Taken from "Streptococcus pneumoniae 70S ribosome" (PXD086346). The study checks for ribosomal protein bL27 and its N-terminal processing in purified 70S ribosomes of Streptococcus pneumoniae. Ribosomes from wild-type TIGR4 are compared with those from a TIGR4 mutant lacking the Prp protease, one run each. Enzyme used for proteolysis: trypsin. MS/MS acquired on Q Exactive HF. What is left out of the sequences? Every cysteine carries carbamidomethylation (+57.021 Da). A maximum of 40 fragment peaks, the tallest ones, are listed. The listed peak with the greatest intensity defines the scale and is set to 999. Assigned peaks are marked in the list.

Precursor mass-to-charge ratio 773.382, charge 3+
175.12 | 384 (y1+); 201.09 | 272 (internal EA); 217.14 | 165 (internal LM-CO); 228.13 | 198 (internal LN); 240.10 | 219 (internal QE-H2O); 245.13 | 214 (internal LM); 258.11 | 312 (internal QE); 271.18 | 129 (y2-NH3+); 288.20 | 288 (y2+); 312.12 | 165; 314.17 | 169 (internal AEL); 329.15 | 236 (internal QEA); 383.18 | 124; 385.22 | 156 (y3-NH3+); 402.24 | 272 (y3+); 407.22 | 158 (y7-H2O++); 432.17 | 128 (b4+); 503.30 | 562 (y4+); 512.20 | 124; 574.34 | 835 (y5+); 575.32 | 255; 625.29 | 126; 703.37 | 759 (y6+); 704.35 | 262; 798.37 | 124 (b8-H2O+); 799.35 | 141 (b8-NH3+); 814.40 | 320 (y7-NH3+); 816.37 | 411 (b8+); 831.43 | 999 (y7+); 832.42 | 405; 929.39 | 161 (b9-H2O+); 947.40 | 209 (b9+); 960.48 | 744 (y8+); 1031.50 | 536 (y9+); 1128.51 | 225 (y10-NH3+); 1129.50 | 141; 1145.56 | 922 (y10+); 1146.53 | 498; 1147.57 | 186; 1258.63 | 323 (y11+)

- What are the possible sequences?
  * SSQEAAELMLLNAEQEATNLR, confident, 99%

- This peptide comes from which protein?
  Ribonuclease Y (rny, P67282), residues 27 to 47.

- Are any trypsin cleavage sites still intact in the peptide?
  Zero.